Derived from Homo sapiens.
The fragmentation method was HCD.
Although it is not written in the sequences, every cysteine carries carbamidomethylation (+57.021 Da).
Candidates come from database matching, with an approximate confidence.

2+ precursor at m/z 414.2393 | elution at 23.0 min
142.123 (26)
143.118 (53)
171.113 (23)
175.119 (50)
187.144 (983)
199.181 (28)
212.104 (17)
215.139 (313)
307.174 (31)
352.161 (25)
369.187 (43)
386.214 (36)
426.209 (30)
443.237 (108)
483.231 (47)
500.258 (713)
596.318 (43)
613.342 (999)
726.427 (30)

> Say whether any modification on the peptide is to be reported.
Modifications to report: none.

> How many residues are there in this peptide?
8 residues.

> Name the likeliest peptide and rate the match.
TLLGGPNR, probability 99%

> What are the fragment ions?
y(1)	175.119
y(3)	386.214
y(4)	443.237
y(5)	500.258
y(6)	613.342
y(6) 2+	307.174
y(7)	726.427
b(2)	215.139
y(3)-NH3	369.187
y(4)-NH3	426.209
y(5)-NH3	483.231
y(6)-NH3	596.318
a(2)	187.144
LG-CO internal	143.118
LG internal	171.113
PN internal	212.104

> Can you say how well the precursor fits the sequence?
m/z calculated: 414.2403. Resulting error: -2.5 ppm.

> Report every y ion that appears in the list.
y1, y3, y4, y5, y6 and y7.